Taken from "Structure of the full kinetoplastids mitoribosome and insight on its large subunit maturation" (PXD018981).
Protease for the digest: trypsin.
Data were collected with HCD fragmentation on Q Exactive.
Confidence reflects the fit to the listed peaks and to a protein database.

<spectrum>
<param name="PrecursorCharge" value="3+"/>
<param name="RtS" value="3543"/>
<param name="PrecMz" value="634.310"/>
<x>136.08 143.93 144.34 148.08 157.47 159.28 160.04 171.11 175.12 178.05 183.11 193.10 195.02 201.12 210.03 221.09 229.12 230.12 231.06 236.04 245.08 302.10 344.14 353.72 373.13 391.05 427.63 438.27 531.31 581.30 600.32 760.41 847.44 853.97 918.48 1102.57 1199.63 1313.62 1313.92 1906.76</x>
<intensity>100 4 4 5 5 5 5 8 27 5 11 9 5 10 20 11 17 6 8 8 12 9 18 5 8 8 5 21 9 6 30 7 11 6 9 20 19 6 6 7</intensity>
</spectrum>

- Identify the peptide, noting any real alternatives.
  LDDEGATPPSASGATPMKR
Match confidence: high

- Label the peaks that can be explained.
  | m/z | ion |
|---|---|
| 175.12 | y1 |
| 531.31 | y4 |
| 760.41 | y7 |
| 847.44 | y8 |
| 918.48 | y9 |
| 1102.57 | y11 |
| 1199.63 | y12 |
| 600.32 | y12 2+ |
| 229.12 | b2 |
| 344.14 | b3 |
| 201.12 | a2 |
| 230.12 | internal GAT |
| 302.10 | internal DEG |
| 373.13 | internal DEGA |

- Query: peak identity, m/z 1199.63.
  The signal at m/z 1199.63 corresponds to y12, namely the last 12 residues (PPSASGATPMKR), charge 1+.